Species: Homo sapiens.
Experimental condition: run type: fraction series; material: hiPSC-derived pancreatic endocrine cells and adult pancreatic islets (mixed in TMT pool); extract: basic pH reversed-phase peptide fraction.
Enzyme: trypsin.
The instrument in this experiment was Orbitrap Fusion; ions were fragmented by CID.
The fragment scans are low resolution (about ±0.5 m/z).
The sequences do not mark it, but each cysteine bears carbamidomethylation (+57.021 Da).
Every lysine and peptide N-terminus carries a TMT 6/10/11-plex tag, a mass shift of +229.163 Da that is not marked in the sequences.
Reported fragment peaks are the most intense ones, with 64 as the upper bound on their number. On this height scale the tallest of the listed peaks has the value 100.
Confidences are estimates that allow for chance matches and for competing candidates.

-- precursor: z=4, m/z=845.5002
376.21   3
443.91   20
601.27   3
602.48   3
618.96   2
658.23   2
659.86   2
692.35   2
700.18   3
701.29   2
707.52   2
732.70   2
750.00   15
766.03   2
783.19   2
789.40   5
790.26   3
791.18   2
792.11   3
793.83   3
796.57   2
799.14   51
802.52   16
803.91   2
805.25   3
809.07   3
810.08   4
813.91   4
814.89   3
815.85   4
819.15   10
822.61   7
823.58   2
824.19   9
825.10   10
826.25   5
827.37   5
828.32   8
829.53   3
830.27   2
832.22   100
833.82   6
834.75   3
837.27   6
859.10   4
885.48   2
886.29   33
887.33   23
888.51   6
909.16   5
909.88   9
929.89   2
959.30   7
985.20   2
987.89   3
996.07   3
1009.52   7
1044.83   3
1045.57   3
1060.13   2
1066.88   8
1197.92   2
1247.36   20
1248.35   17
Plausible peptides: {"KPRPVSQLVAQQVTQQFVPPTQSK": 0.90}
Modifications: only the fixed ones | Chemical formula: C144[13C]12H259N38[15N]3O41 | Mass error: -1.1 ppm | Intensity explained: 57% | Neutral mass: 3377.972 Da
What each peak is: 376.21 [y1]; 443.91 [y6 2+]; 692.35 [y4]; 750.00 [b16 3+]; 789.40 [y5]; 790.26 [y5 iso1]; 799.14 [b17 3+]; 822.61 [b3-H2O]; 832.22 [b11 2+ or b18 3+]; 859.10 [y13 2+]; 886.29 [y6]; 887.33 [y6 iso1]; 1060.13 [b15 2+]; 1247.36 [b18 2+]